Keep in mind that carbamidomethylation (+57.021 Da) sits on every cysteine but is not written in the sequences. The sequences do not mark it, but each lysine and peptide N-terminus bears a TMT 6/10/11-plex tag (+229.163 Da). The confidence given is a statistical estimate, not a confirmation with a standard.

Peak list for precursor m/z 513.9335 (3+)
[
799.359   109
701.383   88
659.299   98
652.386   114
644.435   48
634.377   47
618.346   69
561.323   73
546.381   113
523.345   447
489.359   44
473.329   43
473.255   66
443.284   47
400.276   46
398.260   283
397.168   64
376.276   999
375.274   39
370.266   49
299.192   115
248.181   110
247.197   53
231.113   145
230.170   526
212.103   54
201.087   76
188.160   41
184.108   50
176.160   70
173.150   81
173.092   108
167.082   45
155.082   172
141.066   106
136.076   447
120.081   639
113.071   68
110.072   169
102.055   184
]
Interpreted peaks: y1 +K at 376.276, y2 +F at 523.345, y3 +E at 652.386, b1 +S[Phospho] at 397.168, b3 +VY at 659.299, y3-H2O at 634.377, b2-H3PO4 at 398.260, b3-H3PO4 at 561.323, b4-H3PO4 at 618.346, b5-H2O at 799.359, TA-H2O internal at 155.082, TA internal at 173.092, AE internal at 201.087, E immonium at 102.055, F immonium at 120.081, Y immonium at 136.076, tag ion at 230.170
Plausible peptides:
#1 S[Phospho]VYGTAEFK, probability 0.99
Modified residues: phosphorylation on S1
Error: -0.1 ppm
Intensity explained: 72%
Backbone bonds with an ion: 5 of 8
Protein match: Uncharacterized protein MISP3 (MISP3, Q96FF7)
Taxon: Homo sapiens
Order not fixed by the main ion series: V2-Y3, G4-A6

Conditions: Biological source: Homo sapiens. Sample conditions: strain: MCF-7; material: cells; mixed conditions: estrogen; estrogen plus rapamycin. The data come from Q Exactive.